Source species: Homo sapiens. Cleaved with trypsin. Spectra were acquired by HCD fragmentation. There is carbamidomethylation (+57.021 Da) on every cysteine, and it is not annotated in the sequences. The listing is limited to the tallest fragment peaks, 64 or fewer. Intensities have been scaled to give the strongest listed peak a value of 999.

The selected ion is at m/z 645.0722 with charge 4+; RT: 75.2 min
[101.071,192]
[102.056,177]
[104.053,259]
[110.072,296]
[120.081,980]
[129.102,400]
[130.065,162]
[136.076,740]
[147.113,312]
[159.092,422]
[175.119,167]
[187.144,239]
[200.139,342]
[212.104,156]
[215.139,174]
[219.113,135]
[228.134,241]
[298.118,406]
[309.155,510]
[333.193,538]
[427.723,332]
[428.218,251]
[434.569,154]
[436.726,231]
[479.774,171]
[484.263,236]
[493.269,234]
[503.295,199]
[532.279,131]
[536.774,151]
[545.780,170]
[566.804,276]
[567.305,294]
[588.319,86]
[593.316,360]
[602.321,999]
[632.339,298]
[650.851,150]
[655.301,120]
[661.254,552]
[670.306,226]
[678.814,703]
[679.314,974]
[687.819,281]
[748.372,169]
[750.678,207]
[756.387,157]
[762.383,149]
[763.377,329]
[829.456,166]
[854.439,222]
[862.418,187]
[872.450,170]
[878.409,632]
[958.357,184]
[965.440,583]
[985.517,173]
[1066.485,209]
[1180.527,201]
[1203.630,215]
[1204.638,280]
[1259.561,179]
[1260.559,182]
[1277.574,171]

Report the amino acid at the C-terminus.
K (lysine).

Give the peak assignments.
147.113: y(1)
333.193: y(2)
503.295: y(4)
632.339: y(5)
763.377: y(6)
878.409: y(7)
965.440: y(8)
1066.485: y(9)
1180.527: y(10)
1277.574: y(11)
687.819: y(12)²⁺
872.450: b(7)
436.726: b(7)²⁺
985.517: b(8)
493.269: b(8)²⁺
566.804: b(9)²⁺
1203.630: b(10)
602.321: b(10)²⁺
650.851: b(11)²⁺
756.387: b(13)²⁺
129.102: y(1)-H2O
1259.561: y(11)-H2O
1260.559: y(11)-NH3
678.814: y(12)-H2O²⁺
679.314: y(12)-NH3²⁺
854.439: b(7)-H2O
427.723: b(7)-H2O²⁺
428.218: b(7)-NH3²⁺
484.263: b(8)-H2O²⁺
593.316: b(10)-H2O²⁺
187.144: int(TI-CO)
200.139: int(VQ-CO)
212.104: int(PN)
215.139: int(TI)
219.113: int(FA)
228.134: int(VQ)
309.155: int(PPN)
101.071: imm. Q
102.056: imm. E
104.053: imm. M
110.072: imm. H
120.081: imm. F
159.092: imm. W
567.305: b(9)²⁺+i
1204.638: b(10)+i

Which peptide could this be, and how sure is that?
HKFMVQTIFAPPNTSDMEAVWK [0.99]

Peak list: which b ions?
b7, b8, b9, b10, b11 and b13.

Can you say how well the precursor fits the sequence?
The error is +1.6 ppm, given a calculated m/z of 645.0712.

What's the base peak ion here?
The peak at m/z 602.321 is b(10)²⁺: the first 10 residues (HKFMVQTIFA), charge 2+.